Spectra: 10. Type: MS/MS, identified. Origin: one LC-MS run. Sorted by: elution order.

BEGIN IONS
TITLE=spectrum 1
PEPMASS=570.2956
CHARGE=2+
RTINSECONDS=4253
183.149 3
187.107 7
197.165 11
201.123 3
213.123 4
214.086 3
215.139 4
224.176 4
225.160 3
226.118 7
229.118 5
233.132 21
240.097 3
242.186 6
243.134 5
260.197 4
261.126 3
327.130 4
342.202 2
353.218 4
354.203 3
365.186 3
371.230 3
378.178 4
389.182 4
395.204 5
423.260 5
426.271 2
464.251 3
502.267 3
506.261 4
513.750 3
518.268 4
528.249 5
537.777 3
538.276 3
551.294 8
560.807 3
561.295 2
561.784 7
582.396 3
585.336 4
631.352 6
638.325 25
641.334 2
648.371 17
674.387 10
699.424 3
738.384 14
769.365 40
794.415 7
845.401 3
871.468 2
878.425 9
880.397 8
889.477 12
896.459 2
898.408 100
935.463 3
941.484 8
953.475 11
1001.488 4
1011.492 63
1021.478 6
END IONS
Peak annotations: 395.204 (y3+ +GYR); 551.294 (y5+ +GV); 638.325 (y6+ +S); 769.365 (y7+ +M); 898.408 (y8+ +E); 1011.492 (y9+ +L); 242.186 (b2+ +KL); 371.230 (b3+ +E); 502.267 (b4+ +M); 378.178 (y3-NH3+); 880.397 (y8-H2O+); 224.176 (b2-H2O+); 225.160 (b2-NH3+); 353.218 (b3-H2O+); 354.203 (b3-NH3+); 561.295 (prec-H2O++); 561.784 (prec-NH3++); 215.139 (int(LE-CO)); 243.134 (int(LE))
Interpretation: KLEMSGVGYR - high
Species: Chlorobaculum tepidum
Measured neutral mass: 1138.577 Da
Likely also present: SVGGTPIYM(+15.99)AK, charge 2, m/z 570.29; its peaks: 187.107 (b2+); 365.186 (y3+); 528.249 (y4+); 641.334 (y5+); 738.384 (y6+); 896.459 (y8+); 953.475 (y9+)

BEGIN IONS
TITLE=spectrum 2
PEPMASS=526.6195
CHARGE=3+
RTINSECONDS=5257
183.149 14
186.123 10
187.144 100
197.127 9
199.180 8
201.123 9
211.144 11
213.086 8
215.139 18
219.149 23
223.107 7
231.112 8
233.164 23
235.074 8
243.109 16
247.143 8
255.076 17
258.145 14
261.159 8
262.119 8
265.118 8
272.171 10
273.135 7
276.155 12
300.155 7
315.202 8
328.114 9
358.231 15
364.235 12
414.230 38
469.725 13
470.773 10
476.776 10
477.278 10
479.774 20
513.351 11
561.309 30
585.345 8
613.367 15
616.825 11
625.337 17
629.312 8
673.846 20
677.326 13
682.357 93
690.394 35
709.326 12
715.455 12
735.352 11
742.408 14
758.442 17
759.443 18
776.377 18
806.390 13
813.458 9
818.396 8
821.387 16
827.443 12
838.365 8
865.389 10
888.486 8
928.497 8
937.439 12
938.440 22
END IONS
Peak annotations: 715.455 (y6+); 358.231 (y6++); 479.774 (y9++ +GAD); 561.309 (y10++ +Y); 625.337 (y11++ +Q); 682.357 (y12++ +N); 215.139 (b2+ +TI); 677.326 (b6+); 585.345 (y5-NH3+); 813.458 (y7-NH3+); 470.773 (y9-H2O++); 616.825 (y11-NH3++); 673.846 (y12-NH3++); 197.127 (b2-H2O+); 187.144 (a2+); 300.155 (int(ADI))
Interpretation: TINQYGADITIGRR - fairly high
Species: Chlorobaculum tepidum
Measured neutral mass: 1576.837 Da

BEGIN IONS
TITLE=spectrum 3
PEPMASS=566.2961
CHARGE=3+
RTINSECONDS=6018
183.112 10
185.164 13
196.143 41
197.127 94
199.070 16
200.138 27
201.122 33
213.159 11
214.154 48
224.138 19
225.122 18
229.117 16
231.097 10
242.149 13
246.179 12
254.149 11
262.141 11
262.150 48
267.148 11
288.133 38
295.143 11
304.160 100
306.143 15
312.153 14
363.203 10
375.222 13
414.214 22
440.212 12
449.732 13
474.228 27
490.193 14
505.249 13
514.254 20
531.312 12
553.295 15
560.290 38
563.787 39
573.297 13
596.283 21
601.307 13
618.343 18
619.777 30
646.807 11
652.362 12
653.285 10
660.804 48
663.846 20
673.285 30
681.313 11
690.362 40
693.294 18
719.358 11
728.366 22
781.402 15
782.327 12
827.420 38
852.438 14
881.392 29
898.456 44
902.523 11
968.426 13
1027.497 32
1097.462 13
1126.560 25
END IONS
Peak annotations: 246.179 (y2+ +VK); 690.362 (y6+); 827.420 (y7+ +H); 414.214 (y7++); 898.456 (y8+ +A); 449.732 (y8++); 1027.497 (y9+ +E); 514.254 (y9++); 1126.560 (y10+ +V); 563.787 (y10++); 663.846 (y12++ +SI); 728.366 (y13++ +E); 242.149 (b2+ +QI); 505.249 (y9-H2O++); 719.358 (y13-H2O++); 224.138 (b2-H2O+); 225.122 (b2-NH3+); 440.212 (b4-H2O+); 553.295 (b5-H2O+); 652.362 (b6-H2O+); 781.402 (b7-H2O+); 852.438 (b8-H2O+); 596.283 (b11-H2O++); 660.804 (b12-H2O++); 214.154 (a2+); 560.290 (prec-H2O+++); 183.112 (int(SI-H2O)); 185.164 (int(IV-CO)); 201.122 (int(SI)); 213.159 (int(IV)); 229.117 (int(VE))
Interpretation: QIESIVEAHSDELVK - high
Species: Chlorobaculum tepidum
Measured neutral mass: 1695.866 Da

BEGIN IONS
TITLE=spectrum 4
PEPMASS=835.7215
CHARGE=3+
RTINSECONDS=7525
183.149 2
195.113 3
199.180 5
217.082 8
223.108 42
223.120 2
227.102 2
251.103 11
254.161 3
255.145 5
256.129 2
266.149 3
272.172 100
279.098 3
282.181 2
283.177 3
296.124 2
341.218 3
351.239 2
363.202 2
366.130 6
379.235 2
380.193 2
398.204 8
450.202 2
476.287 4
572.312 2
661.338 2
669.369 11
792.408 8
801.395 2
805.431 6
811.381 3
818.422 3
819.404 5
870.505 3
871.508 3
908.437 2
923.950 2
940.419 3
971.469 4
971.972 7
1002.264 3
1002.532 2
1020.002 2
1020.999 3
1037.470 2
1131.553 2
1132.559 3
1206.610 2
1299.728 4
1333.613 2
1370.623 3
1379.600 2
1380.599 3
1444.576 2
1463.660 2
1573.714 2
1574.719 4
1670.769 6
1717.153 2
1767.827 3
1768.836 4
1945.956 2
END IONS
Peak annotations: 272.172 (y2+ +PR); 572.312 (y5+ +GKD); 669.369 (y6+ +P); 1131.553 (y9+ +EFW); 1333.613 (y11+ +SD); 971.469 (y17++); 1020.002 (y18++ +P); 251.103 (b2+ +SY); 366.130 (b3+ +D); 254.161 (y2-H2O+); 255.145 (y2-NH3+); 223.108 (a2+); 195.113 (int(PP)); 217.082 (int(DT)); 266.149 (int(PPA)); 279.098 (int(YD)); 282.181 (int(PAL)); 283.177 (int(PGK)); 363.202 (int(PPPA)); 379.235 (int(PPAL)); 398.204 (int(PGKD)); 476.287 (int(PPPAL)); 971.972 (y17++ M+1)
Interpretation: SYDTPPPALTESDEFWPGKDPR - fairly high
Species: Chlorobaculum tepidum
Measured neutral mass: 2504.143 Da

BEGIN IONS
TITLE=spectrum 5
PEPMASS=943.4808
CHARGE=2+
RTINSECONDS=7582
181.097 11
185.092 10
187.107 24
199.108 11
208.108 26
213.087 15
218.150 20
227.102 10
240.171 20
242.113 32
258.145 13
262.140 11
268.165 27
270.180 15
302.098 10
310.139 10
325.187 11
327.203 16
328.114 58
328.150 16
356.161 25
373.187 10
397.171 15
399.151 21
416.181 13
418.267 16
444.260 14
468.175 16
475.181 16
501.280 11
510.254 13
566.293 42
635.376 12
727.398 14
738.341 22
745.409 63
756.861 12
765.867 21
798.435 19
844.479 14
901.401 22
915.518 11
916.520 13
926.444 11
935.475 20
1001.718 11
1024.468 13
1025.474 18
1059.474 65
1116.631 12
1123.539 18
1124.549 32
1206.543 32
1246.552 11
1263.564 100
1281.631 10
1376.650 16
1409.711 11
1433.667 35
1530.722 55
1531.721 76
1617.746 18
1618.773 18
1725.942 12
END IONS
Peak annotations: 218.150 (y2+ +AK); 418.267 (y4+ +SL); 745.409 (y7+ +PTE); 844.479 (y8+ +V); 915.518 (y9+ +A); 373.187 (b3+ +QPF); 727.398 (y7-H2O+); 208.108 (b2-H2O+); 356.161 (b3-NH3+); 1024.468 (b10-H2O+); 1123.539 (b11-H2O+)
Interpretation: QPFPDDASIAVPTESLAK - fairly high
Species: Chlorobaculum tepidum
Measured neutral mass: 1884.947 Da
Likely also present: VAVSPGIGFGTYGDEYVR, charge 2, m/z 943.97; its peaks: 270.180 (b3+); 566.293 (y4+); 738.341 (y6+); 901.401 (y7+); 1059.474 (y9+); 1206.543 (y10+); 1263.564 (y11+); 1376.650 (y12+); 1433.667 (y13+); 1530.722 (y14+); 1617.746 (y15+)

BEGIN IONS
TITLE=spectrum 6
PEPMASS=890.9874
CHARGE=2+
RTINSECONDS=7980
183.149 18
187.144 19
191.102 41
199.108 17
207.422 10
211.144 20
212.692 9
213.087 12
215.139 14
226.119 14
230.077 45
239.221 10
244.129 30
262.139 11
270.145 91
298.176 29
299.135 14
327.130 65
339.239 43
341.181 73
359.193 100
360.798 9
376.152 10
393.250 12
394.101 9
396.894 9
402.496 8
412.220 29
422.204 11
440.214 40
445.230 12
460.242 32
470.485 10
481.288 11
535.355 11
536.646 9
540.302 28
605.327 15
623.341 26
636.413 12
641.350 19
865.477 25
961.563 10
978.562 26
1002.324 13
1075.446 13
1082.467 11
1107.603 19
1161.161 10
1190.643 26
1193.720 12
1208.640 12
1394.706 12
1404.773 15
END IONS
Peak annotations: 191.102 (y2+ +TA); 262.139 (y3+ +A); 359.193 (y4+ +P); 460.242 (y5+ +T); 230.077 (b2+ +DN); 327.130 (b3+ +P); 440.214 (b4+ +L); 865.477 (b8+); 978.562 (b9+ +I); 1107.603 (b10+ +E); 244.129 (y3-H2O+); 341.181 (y4-H2O+); 422.204 (b4-H2O+); 1190.643 (b11-H2O+); 1404.773 (b13-H2O+); 299.135 (a3+); 412.220 (a4+); 183.149 (int(PL-CO)); 187.144 (int(TI-CO)); 199.108 (int(TP)); 211.144 (int(PL)); 215.139 (int(TI)); 270.145 (int(TPA)); 298.176 (int(PVT)); 339.239 (int(PLK)); 445.230 (int(TIET)); 540.302 (int(PVTIE)); 641.350 (int(PVTIET))
Interpretation: DNPLKPVTIETITPATA - high
Species: Chlorobaculum tepidum
Measured neutral mass: 1779.960 Da

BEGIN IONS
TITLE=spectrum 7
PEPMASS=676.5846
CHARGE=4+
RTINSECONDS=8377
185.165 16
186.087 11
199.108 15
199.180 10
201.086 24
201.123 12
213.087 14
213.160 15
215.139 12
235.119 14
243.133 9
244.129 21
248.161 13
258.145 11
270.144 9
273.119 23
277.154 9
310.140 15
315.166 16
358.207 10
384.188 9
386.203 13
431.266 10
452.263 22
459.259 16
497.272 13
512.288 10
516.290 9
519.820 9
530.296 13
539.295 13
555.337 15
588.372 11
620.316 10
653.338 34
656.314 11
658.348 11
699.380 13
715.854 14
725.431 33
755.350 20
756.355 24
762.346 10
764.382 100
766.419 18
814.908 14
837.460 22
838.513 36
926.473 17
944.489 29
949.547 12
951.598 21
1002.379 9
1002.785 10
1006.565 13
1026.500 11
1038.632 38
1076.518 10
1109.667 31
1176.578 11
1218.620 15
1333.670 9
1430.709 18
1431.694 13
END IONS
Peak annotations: 452.263 (y4+); 539.295 (y5+ +S); 653.338 (y6+ +N); 766.419 (y7+ +L); 837.460 (y8+ +A); 1218.620 (y11+ +FSF); 1430.709 (y13+ +PD); 715.854 (y13++); 764.382 (y14++ +P); 814.908 (y15++ +T); 273.119 (b3+ +ASN); 386.203 (b4+ +L); 944.489 (b9+); 1176.578 (b11+ +MT); 201.123 (y2-NH3+); 497.272 (b5-NH3+); 926.473 (b9-H2O+); 358.207 (a4+); 310.140 (int(PPD)); 315.166 (int(SNL))
Interpretation: ASNLKPMTTMTPPDFSFALNSPHAK - high
Species: Chlorobaculum tepidum
Measured neutral mass: 2702.309 Da

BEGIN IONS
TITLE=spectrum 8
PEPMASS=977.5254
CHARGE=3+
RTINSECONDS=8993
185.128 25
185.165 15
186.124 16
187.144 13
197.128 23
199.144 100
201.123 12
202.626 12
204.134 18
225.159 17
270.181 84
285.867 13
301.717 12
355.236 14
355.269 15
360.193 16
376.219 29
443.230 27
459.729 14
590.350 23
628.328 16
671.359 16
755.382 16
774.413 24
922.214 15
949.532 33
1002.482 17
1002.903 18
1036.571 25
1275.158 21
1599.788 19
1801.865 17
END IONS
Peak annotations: 204.134 (y2+ +GK); 376.219 (y4+ +TA); 590.350 (y6+ +TI); 949.532 (y9+ +PVY); 1036.571 (y10+ +S); 199.144 (b2+ +VV); 270.181 (b3+ +A); 186.124 (y2-H2O+); 185.128 (int(AI)); 197.128 (int(PV)); 355.236 (int(VAIA)); 360.193 (int(PVY))
Interpretation: VVAIAGQVNERPVSEIMTSPVYTITAGK - fairly high
Species: Chlorobaculum tepidum
Measured neutral mass: 2929.554 Da

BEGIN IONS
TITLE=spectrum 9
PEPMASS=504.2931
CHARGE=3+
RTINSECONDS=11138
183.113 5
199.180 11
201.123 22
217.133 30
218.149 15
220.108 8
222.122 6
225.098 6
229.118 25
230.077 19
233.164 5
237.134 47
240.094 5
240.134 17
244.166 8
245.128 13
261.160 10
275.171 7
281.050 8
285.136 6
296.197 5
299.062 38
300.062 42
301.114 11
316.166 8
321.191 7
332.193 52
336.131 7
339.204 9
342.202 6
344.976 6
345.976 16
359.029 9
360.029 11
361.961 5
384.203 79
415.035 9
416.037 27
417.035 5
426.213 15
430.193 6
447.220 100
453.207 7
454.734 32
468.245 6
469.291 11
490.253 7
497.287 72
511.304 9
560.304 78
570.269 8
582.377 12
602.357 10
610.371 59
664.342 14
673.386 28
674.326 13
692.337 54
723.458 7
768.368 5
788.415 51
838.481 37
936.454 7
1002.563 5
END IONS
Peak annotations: 218.149 (y2+ +AK); 275.171 (y3+ +G); 332.193 (y4+ +G); 447.220 (y5+ +D); 560.304 (y6+ +I); 673.386 (y7+ +L); 788.415 (y8+ +D); 237.134 (b2+ +VH); 384.203 (b3+ +F); 497.287 (b4+ +L); 610.371 (b5+ +I); 723.458 (b6+ +L); 838.481 (b7+ +D); 201.123 (y2-NH3+); 430.193 (y5-NH3+); 469.291 (a4+); 582.377 (a5+); 229.118 (int(LD)); 230.077 (int(DGG)); 233.164 (int(FL-CO)); 261.160 (int(FL)); 285.136 (int(HF)); 301.114 (int(DGGA)); 342.202 (int(ILD)); 511.304 (int(HFLI))
Interpretation: VHFLILDLIDGGAK - high
Species: Chlorobaculum tepidum
Measured neutral mass: 1509.857 Da

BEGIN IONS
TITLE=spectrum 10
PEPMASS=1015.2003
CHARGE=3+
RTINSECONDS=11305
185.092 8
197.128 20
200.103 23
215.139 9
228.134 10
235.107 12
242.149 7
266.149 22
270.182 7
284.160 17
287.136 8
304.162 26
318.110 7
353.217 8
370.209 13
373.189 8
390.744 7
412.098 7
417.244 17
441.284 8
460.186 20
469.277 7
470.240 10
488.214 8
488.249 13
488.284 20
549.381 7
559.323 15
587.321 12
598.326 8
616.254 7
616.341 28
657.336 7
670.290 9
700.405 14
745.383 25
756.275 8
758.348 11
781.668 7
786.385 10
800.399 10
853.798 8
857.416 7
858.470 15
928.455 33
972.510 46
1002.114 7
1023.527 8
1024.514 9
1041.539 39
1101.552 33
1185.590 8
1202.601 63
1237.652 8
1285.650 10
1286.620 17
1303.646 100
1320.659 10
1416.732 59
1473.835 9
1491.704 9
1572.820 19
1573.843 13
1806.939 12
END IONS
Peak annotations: 304.162 (y2+ +ER); 417.244 (y3+ +I); 488.284 (y4+ +A); 616.341 (y5+ +Q); 745.383 (y6+ +E); 858.470 (y7+ +L); 972.510 (y8+ +N); 1101.552 (y9+ +E); 1202.601 (y10+ +T); 1303.646 (y11+ +T); 1416.732 (y12+ +L); 1572.820 (y14+ +GV); 1806.939 (y16+ +SF); 242.149 (b3+ +GIA); 370.209 (b4+ +Q); 469.277 (b5+ +V); 657.336 (b7+ +GM); 786.385 (b8+ +E); 857.416 (b9+ +A); 928.455 (b10+ +A); 1041.539 (b11+ +I); 1237.652 (b13+ +PV); 287.136 (y2-NH3+); 598.326 (y5-H2O+); 1285.650 (y11-H2O+); 1286.620 (y11-NH3+); 1023.527 (b11-H2O+); 1024.514 (b11-NH3+); 441.284 (a5+); 197.128 (int(PV)); 200.103 (int(AQ)); 215.139 (int(LT)); 228.134 (int(QV)); 235.107 (int(SF)); 266.149 (int(PVS-H2O)); 270.182 (int(GVL)); 284.160 (int(PVS)); 318.110 (int(GME)); 353.217 (int(AAIP)); 488.249 (int(PVSFG)); 587.321 (int(PVSFGV))
Interpretation: GIAQVGMEAAIPVSFGVLTTENLEQAIER - high
Species: Chlorobaculum tepidum
Measured neutral mass: 3042.579 Da

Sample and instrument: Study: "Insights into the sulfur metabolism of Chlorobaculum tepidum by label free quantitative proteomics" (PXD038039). Source species: Chlorobaculum tepidum TLS. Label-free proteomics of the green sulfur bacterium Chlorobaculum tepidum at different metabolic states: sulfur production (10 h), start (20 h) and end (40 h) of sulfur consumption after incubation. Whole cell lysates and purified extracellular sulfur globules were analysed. The peptides result from digestion with trypsin. Peptides were fragmented with HCD.